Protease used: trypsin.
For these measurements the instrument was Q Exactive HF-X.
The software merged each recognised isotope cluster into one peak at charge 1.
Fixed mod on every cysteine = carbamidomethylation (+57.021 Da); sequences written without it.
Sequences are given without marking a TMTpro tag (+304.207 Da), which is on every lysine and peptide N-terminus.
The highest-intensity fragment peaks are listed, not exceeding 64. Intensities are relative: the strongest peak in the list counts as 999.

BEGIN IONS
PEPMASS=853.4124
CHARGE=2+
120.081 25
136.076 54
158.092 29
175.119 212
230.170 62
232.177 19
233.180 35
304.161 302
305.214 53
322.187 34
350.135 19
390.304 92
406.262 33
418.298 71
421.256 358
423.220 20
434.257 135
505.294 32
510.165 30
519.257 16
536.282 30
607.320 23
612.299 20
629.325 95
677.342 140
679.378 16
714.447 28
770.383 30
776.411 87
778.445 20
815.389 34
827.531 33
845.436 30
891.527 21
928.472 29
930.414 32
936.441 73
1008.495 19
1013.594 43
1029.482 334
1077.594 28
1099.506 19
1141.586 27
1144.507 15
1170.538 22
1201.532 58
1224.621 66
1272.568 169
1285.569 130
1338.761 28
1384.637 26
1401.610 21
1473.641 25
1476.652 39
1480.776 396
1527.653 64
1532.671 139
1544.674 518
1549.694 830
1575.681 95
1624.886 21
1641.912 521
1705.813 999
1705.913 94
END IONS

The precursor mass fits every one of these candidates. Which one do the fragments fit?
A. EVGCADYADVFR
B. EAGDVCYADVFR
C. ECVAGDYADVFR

Option: B; peptide: EAGDVCYADVFR. The b and y ion matches total 13 for A, 20 for B and 13 for C.

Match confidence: 0.99
Fragment annotation:
immonium F	120.081
immonium Y	136.076
y1-17	158.092
y1	175.119
intact tag	305.214
y2	322.187
internal YAD	350.135
a1	406.262
y3	421.256
b1	434.257
b2	505.294
internal CYAD	510.165
y4-17	519.257
y4	536.282
y5	607.320
b4	677.342
y6	770.383
b5	776.411
y7	930.414
b6	936.441
y8	1029.482
b7	1099.506
y9	1144.507
b8	1170.538
y10	1201.532
y11	1272.568
b9	1285.569
b10	1384.637
precursor	1705.813